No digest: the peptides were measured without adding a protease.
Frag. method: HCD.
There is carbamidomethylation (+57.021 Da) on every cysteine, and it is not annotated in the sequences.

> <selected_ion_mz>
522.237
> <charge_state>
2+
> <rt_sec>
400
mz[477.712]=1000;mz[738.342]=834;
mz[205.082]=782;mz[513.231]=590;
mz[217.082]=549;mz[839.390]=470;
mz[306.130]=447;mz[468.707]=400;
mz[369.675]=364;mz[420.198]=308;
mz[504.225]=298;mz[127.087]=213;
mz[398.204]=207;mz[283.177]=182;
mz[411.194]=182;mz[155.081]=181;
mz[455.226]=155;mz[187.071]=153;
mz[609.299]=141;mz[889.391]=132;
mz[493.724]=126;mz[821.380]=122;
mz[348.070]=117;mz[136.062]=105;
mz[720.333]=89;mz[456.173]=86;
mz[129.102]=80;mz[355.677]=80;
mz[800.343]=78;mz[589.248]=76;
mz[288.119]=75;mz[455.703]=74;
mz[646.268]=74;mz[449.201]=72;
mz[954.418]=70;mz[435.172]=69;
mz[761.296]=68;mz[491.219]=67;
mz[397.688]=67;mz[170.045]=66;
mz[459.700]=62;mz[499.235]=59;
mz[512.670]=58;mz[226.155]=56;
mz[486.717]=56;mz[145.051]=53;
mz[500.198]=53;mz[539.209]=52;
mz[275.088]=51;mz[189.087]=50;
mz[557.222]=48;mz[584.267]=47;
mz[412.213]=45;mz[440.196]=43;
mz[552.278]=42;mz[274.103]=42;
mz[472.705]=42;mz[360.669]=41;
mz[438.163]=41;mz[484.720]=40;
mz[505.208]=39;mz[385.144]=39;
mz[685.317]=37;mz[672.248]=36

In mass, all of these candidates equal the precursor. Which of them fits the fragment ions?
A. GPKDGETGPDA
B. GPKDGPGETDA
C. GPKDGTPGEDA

B
Matched ions (b and y): 16 for A, 20 for B and 15 for C.

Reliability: confident
Interpreted peaks: 127.087 = a_2, 155.081 = b_2, 187.071 = y_2-H2O, 189.087 = int. TD-CO, 205.082 = y_2, 217.082 = int. TD, 226.155 = int. PK, 283.177 = b_3, 288.119 = y_3-H2O, 306.130 = y_3, 360.669 = b_8-H2O(2+), 369.675 = b_8(2+), 398.204 = b_4, 411.194 = b_9-H2O(2+), 420.198 = b_9(2+), 435.172 = y_4, 455.226 = b_5, 468.707 = b_10-H2O(2+), 477.712 = b_10(2+), 484.720 = y_10-H2O(2+), 493.724 = y_10(2+), 500.198 = int. PGETD, 513.231 = p-H2O(2+), 552.278 = b_6, 589.248 = y_6, 609.299 = b_7, 646.268 = y_7, 720.333 = b_8-H2O, 738.342 = b_8, 761.296 = y_8, 821.380 = b_9-H2O, 839.390 = b_9, 889.391 = y_9, 954.418 = b_10